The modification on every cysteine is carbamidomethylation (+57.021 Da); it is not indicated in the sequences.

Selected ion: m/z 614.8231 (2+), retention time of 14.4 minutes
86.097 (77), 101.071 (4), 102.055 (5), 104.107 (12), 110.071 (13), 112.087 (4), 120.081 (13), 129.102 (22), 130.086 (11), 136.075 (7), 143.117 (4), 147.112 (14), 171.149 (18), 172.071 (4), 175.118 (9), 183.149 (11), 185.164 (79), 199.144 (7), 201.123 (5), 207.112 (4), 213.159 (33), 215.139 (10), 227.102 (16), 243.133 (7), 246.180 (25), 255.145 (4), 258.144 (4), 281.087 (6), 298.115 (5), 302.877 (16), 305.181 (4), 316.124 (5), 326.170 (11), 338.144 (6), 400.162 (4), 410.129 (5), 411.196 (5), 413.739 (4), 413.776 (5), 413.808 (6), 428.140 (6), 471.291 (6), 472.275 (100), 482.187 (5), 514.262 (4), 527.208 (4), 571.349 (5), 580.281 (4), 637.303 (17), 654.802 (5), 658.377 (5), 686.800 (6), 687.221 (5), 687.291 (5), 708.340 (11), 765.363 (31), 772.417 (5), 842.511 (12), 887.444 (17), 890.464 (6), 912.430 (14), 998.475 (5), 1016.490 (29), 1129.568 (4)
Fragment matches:
147.112  y1+
246.180  y2+
472.275  y4+
571.349  y5+
658.377  y6+
772.417  y7+
887.444  y8+
1016.490  y9+
1129.568  y10+
213.159  b2+
129.102  y1-H2O+
130.086  y1-NH3+
998.475  y9-H2O+
185.164  a2+
215.139  int. LE-CO
227.102  int. PQ[Deamidated]
243.133  int. LE
326.170  int. VPQ[Deamidated]
86.097  L/I immonium
102.055  E immonium
Candidate: VLEDNSVPQ[Deamidated]VK (98%)
Backbone bonds with an ion: 9 of 10
Protein: Pyruvate dehydrogenase E1 component subunit beta, mitochondrial (Pdhb, Q9D051)
Protein positions: 337-347
Species: Mus musculus
Observed mass: 1227.632 Da
Order taken from the database: P8-Q9

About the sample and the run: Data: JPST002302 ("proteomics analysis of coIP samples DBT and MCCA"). The biological material was derived from Mus musculus. Experimental condition: treatment: anti-MCCA antibody pull-down. Peptides were generated by digestion with trypsin. Instrument: Q Exactive; fragmentation: HCD.